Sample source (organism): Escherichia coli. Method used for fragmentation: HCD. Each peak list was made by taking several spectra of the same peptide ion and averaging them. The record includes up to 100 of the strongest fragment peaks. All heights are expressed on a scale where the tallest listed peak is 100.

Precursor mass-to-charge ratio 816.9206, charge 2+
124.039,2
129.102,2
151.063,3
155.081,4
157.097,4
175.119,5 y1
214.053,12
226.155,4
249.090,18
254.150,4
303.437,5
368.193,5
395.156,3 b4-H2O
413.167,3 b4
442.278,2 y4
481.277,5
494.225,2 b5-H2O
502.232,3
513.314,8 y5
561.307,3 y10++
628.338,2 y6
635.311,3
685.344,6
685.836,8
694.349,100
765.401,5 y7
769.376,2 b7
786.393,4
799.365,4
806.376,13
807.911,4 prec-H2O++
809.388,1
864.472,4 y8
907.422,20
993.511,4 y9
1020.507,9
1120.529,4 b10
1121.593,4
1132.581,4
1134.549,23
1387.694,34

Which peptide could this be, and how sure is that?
{"Q[Gln->pyro-Glu]EATVKEVHDAPAVR": "99%"}

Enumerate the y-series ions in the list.
y1, y4, y5, y6, y7, y8, y9 and y10.

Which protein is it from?
Phospholipase A1 (pldA, P0A921), residues 21 to 35.

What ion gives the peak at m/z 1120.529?
m/z 1120.529 is labelled b10, which refers to the first 10 residues (QEATVKEVHD), charge 1+.